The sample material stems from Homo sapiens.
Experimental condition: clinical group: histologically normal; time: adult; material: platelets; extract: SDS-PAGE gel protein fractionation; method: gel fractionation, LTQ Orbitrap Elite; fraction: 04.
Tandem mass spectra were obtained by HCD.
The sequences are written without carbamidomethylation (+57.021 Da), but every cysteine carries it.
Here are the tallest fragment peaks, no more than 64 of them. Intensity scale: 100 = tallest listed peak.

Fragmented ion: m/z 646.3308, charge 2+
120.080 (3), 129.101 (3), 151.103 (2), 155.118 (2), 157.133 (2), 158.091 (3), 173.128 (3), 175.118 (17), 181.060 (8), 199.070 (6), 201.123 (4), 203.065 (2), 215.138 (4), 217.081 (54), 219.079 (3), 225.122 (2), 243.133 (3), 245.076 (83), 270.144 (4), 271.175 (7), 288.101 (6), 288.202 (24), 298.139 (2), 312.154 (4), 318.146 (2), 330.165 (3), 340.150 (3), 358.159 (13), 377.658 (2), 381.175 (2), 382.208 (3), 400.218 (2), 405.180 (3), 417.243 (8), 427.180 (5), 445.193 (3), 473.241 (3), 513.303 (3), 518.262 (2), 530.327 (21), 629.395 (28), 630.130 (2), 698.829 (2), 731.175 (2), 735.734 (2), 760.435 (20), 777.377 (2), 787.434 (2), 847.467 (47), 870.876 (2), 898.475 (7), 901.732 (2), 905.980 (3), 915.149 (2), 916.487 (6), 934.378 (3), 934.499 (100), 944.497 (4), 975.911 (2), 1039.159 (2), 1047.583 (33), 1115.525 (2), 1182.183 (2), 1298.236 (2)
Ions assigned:
- y1, 175.118
- y2, 288.202
- y3, 417.243
- y4, 530.327
- y5, 629.395
- y6, 760.435
- y7, 847.467
- y8, 934.499
- y9, 1047.583
- b2, 245.076
- b3, 358.159
- b4, 445.193
- y1-17, 158.091
- y2-17, 271.175
- y3-17, 400.218
- y4-17, 513.303
- y8-18, 916.487
- b3-18, 340.150
- b4-18, 427.180
- a2, 217.081
- a3, 330.165
- int(LS-28), 173.128
- int(LS), 201.123
- int(EL-28), 215.138
- int(SM), 219.079
- int(EL-18), 225.122
- int(EL), 243.133
- int(SMV), 318.146
- int(SSMV), 405.180
- int(MVLE), 473.241
Possible peptides: {"DELSSMVLELR": "firm, 99%"}
Modified residues: none; Molecular formula: C54H94N14O20S; Monoisotopic mass: 1290.6490 Da; Intensity explained: 85%; Cleavages seen: 9 of 10; From protein: Thrombospondin-1 (THBS1, P07996); Location: 275-285; Taxon: Homo sapiens; Measured neutral mass: 1290.647 Da; Order not fixed by the main ion series: D1-E2